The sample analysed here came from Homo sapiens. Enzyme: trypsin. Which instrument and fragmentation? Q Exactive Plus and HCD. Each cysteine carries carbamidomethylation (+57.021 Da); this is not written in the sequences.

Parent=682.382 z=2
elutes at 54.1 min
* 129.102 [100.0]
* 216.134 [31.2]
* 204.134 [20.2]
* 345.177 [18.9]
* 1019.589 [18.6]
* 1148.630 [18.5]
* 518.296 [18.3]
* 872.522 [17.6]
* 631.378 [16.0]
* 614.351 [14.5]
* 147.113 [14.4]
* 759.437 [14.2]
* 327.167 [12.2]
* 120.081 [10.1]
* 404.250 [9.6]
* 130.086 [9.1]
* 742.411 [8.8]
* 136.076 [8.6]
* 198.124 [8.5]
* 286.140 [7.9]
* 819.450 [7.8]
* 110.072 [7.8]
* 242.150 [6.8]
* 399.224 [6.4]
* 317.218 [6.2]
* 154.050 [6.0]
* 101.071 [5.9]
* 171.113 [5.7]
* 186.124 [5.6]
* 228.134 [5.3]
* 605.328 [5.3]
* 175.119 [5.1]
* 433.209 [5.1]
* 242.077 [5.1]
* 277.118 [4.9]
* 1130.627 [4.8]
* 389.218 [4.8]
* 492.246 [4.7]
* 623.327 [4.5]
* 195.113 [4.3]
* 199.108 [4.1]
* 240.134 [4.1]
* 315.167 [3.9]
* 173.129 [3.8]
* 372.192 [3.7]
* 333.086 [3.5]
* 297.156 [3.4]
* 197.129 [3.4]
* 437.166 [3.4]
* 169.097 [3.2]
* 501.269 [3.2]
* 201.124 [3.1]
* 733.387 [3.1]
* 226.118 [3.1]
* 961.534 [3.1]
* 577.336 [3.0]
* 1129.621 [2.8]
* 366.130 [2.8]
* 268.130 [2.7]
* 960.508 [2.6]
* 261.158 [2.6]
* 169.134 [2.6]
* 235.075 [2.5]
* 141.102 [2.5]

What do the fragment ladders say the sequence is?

The neutral mass of the precursor (m/z 682.382, 2+) is 1362.749 Da.

y ladder as read from the C-terminus, with water plus a proton (19.018) as the base:
y1 147.113: +128.095 = K
y2 204.134: +57.021 = G
y3 317.218: +113.084 = L/I
y4 404.250: +87.032 = S
y5 518.296: +114.046 = N
y6 631.378: +113.082 = L/I
y7 759.437: +128.059 = Q
y8 872.522: +113.085 = L/I
y9 1019.589: +147.067 = F
y10 1148.630: +129.041 = E
Last y -> MH+ (whole peptide): 215.13 = a gap that fits K + S (order open)

b-ion series, N-terminus onward, starting at 1.007 (a proton):
b2 216.134: +215.127 = a gap that fits K + S (order open)
b3 345.177: +129.043 = E
b4 492.246: +147.069 = F
b5 605.328: +113.082 = L/I
b6 733.387: +128.059 = Q
b8 960.508: +227.121 = a gap that fits A + R, or L/I + N, or Q + V (order open)

Putting the steps together: [gap 215.127]EFLQLNSLGK. This is not a full sequence. Mass does not tell L from I, so L stands for either.

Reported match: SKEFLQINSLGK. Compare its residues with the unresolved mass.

SK weighs 215.127, for the gap of 215.127.
Calculated mass 1362.751 Da; observed 1362.749 Da.

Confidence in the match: very high, 99%
Peak identities:
mz,ion
101.071,immonium Q
120.081,immonium F
129.102,y1-H2O+
130.086,y1-NH3+
147.113,y1+
171.113,int. LG
173.129,int. SL-CO
186.124,y2-H2O+
198.124,b2-H2O+
199.108,b2-NH3+
201.124,int. SL
204.134,y2+
216.134,b2+
228.134,int. IN
242.150,int. LQ
261.158,int. FL
277.118,int. EF
297.156,int. INS-H2O
315.167,int. INS
317.218,y3+
327.167,b3-H2O+
345.177,b3+
389.218,int. FLQ
404.250,y4+
492.246,b4+
501.269,y5-NH3+
518.296,y5+
577.336,a5+
605.328,b5+
614.351,y6-NH3+
631.378,y6+
733.387,b6+
742.411,y7-NH3+
759.437,y7+
872.522,y8+
960.508,b8+
1019.589,y9+
1130.627,y10-H2O+
1148.630,y10+